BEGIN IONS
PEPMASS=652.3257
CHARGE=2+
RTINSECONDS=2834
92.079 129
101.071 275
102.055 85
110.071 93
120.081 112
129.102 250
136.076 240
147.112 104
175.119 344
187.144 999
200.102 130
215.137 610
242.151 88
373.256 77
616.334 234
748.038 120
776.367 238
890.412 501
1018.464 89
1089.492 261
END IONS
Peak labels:
* 101.07 = imm(Q)
* 175.12 = y1
* 187.14 = a2
* 200.10 = int(AQ)
* 215.14 = b2
* 373.26 = y3
* 616.33 = y6
* 776.37 = y7
* 890.41 = y8
* 1018.46 = y9
* 1089.49 = y10
Ranked matches:
1) TLAQNC(cam)GADVVR 99%
PTMs: carbamidomethylation on C6; Error: +1.4 ppm; Share of listed intensity explained: 75%; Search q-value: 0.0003; Measured neutral mass: 1302.637 Da

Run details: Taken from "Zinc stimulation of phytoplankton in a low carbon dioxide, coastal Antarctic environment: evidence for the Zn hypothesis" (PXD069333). Recorded for this sample: organism: marine phytoplankton community (marine metagenome); material: seawater particulate biomass on GFF filter; setting: coastal Antarctic surface ocean, shipboard incubation; treatment: iron + zinc. Digestion protease: trypsin. The measurements were made on Orbitrap Fusion.